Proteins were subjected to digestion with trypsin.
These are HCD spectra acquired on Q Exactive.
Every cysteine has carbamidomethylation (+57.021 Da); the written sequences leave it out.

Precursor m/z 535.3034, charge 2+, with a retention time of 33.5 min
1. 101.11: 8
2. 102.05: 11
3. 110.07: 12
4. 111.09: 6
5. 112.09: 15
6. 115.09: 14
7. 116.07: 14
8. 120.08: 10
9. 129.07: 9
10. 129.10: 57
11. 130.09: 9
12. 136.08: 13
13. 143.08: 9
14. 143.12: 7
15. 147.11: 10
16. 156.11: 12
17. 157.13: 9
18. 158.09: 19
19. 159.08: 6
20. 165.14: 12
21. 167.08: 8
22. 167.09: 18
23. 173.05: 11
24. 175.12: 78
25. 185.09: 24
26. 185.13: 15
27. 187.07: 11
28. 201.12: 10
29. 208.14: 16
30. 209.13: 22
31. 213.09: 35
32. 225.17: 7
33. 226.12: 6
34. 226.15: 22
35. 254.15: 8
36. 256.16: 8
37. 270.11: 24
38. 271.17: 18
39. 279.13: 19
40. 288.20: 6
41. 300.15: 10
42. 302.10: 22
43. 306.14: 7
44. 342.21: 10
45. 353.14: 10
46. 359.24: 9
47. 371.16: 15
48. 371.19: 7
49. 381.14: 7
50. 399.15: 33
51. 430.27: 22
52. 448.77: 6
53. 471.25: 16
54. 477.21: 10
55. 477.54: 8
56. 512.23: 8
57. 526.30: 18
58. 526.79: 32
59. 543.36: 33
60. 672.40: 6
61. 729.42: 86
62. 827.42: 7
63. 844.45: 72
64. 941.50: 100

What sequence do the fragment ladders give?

Taking the precursor at m/z 535.3034 with its charge of 2+, we get a neutral mass of 1068.592 Da.

Stepping through the y ions from the C-terminus, beginning from water plus a proton (19.018):
y1 175.12: +156.10 = R
y2 288.20: +113.08 = L/I
y3 359.24: +71.04 = A
y4 430.27: +71.03 = A
y5 543.36: +113.09 = L/I
y6 672.40: +129.04 = E
y7 729.42: +57.02 = G
y8 844.45: +115.03 = D
y9 941.50: +97.05 = P
End of the y ladder to MH+: 128.10 = K

Assigned peptide KPDGEIAALR, theoretical mass 1068.593 Da. Note that the steps do not separate L from I.

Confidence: very strong, 99%
Annotation: 941.50 y(9) | 729.42 y(7) | 175.12 y(1) | 844.45 y(8) | 213.09 PD internal | 543.36 y(5) | 399.15 PDGE internal | 526.79 prec-NH3^2 | 270.11 PDG internal | 185.09 PD-CO internal | 302.10 DGE internal | 430.27 y(4) | 226.15 b(2) | 209.13 b(2)-NH3 | 158.09 y(1)-NH3 | 271.17 y(2)-NH3 | 526.30 prec-H2O^2 | 208.14 b(2)-H2O | 471.25 y(9)^2 | 112.09 imm. R-NH3 | 185.13 IA internal | 115.09 AA-CO internal | 102.05 imm. E | 173.05 DG internal | 187.07 GE internal | 300.15 GEI internal | 342.21 y(3)-NH3 | 143.08 AA internal | 157.13 IA-CO internal | 359.24 y(3) | 256.16 IAA internal | 101.11 a(1) | 512.23 PDGEI internal | 371.19 GEIA internal | 827.42 y(8)-NH3 | 159.08 GE-CO internal | 672.40 y(6) | 288.20 y(2)